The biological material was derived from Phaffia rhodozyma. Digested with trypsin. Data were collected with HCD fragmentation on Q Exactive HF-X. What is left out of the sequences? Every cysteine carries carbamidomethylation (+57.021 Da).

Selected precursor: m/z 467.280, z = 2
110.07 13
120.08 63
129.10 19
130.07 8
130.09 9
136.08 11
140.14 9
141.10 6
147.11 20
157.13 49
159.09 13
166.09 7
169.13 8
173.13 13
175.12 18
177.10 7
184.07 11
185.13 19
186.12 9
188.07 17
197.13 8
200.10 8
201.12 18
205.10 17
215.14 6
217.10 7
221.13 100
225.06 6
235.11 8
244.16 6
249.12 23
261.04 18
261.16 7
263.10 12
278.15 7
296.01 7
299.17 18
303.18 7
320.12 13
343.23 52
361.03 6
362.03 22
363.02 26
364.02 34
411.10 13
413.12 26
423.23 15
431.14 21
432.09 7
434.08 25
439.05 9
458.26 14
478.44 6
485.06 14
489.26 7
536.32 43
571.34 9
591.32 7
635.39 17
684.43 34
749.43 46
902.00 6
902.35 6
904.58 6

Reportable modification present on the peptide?
No, none.

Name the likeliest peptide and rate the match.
{"ALNVLFTR": "very strong"}

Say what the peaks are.
m/z 120.08: immonium F
m/z 157.13: a2
m/z 749.43: y6
m/z 536.32: y4
m/z 185.13: b2
m/z 175.12: y1
m/z 299.17: b3
m/z 635.39: y5
m/z 423.23: y3
Probably mixed in: TFLIDPVK (2+), giving y1 147.11, b2 249.12, y3 343.23, y4 458.26, y5 571.34, y6 684.43